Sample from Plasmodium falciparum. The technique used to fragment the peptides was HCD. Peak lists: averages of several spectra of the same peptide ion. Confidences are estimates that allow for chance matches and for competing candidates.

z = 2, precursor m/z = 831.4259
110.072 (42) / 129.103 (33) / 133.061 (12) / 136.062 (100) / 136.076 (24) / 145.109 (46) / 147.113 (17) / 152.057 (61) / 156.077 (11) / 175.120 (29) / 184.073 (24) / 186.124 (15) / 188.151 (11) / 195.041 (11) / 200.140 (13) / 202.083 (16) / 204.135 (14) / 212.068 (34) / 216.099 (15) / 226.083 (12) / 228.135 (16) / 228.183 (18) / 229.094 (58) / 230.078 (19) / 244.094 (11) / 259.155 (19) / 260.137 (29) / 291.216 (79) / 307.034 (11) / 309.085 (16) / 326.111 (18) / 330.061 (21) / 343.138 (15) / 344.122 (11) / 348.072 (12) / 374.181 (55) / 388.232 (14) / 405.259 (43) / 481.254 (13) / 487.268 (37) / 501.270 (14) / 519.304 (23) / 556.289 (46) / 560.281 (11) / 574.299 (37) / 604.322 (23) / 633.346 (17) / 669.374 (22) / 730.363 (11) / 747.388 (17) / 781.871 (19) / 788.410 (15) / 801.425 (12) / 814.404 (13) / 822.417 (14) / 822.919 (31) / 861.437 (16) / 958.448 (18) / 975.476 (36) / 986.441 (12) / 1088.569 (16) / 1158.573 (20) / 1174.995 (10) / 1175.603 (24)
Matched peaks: tag ion (145.109), int. NL-CO (200.140), int. NL (228.135), int. NN (229.094), b(1) (260.137), y(1) (291.216), int. NNN (343.138), b(2) (374.181), y(2)-NH3 (388.232), y(2) (405.259), b(3) (487.268), y(3) (519.304), b(4)-H2O (556.289), b(4) (574.299), y(4) (633.346), b(5)-H2O (669.374), y(5)-NH3 (730.363), y(5) (747.388), b(6) (801.425), p-H2O^2+ (822.417), p-NH3^2+ (822.919), y(6) (861.437), y(7)-NH3 (958.448), y(7) (975.476), y(8) (1088.569), y(9)-NH3 (1158.573), y(9) (1175.603)
Suggested sequence: [iTRAQ4plex]-DNLSINNNNNNK[iTRAQ4plex] - confident, 99%
Chemical formula: C61[13C]6H112N22[15N]2O25 | Monoisotopic mass: 1660.8372 Da | Bond coverage: 11 of 11 | Order taken from the database: none